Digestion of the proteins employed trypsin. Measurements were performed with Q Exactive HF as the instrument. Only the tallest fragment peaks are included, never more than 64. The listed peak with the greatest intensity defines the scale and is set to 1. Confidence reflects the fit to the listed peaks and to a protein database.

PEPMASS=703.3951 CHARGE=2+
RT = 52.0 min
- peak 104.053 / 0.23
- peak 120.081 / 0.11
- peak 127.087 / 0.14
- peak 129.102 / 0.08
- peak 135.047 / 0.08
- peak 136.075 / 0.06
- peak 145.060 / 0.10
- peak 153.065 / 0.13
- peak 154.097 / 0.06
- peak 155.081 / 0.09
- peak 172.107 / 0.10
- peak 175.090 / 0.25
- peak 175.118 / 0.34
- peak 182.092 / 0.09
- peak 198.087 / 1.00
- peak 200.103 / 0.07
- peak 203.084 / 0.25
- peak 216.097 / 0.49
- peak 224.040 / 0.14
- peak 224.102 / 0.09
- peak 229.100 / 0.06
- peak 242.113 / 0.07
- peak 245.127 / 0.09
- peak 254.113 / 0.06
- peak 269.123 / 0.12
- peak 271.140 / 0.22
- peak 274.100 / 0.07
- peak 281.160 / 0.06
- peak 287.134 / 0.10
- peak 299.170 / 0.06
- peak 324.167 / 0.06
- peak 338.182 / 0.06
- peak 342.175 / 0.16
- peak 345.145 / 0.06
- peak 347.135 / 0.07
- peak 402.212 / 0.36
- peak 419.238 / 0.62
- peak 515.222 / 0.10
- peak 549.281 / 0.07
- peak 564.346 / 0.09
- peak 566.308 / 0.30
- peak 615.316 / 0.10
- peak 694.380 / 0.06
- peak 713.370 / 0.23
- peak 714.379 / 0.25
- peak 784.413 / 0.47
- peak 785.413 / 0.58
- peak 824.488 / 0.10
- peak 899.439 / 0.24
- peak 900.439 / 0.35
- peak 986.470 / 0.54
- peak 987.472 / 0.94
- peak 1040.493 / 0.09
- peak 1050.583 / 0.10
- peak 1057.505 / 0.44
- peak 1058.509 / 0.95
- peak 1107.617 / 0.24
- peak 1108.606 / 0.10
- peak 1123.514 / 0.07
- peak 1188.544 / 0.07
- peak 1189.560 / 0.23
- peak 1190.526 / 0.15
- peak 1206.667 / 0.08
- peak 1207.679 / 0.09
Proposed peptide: QAVGPEFILIYR 0.90
Mods: none | Monoisotopic mass: 1404.7765 Da | Mass error: -0.6 ppm | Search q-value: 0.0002 | Precursor neutral mass: 1404.776 Da
Labelled peaks: 120.081 is Imm-F; 136.075 is Imm-Y; 172.107 is a2; 175.118 is y1; 182.092 is b2-H2O; 200.103 is b2; 281.160 is b3-H2O; 299.170 is b3; 338.182 is y2; 564.346 is y4; 694.380 is p-H2O++; 824.488 is y6; 1050.583 is y8; 1107.617 is y9; 1206.667 is y10; 1207.679 is y10 isotope